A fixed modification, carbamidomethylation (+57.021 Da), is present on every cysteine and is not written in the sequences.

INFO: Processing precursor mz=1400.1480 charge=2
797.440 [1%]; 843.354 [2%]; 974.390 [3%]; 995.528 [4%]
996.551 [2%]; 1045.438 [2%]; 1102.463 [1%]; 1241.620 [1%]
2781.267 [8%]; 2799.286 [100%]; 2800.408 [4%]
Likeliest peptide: YYTSAADAMAGTNEIMNPTTYLSVSK
Conf.: tentative
Interpreted peaks: y7 (797.440) | y9 +PT (995.528) | b8 (843.354) | b9 +M (974.390) | b10 +A (1045.438) | b11 +G (1102.463) | prec (2799.286)

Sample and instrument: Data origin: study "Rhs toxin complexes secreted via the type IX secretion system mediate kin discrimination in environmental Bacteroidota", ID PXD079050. Sampled organism(s): Chryseobacterium nematophagum. The study asks how Rhs toxin complexes (RtnA, RtnB, RtnC) of Chryseobacterium nematophagum are secreted and whether secretion depends on the type IX secretion system. Culture supernatant proteins (secretomes) from wild type and a T9SS mutant were compared by label-free proteomics, three replicates each. The sample: material: culture supernatant (secreted proteins); genotype: wild type; time: overnight culture; extract: TCA precipitation. Proteins were proteolysed with trypsin. The measurements were made on timsTOF HT.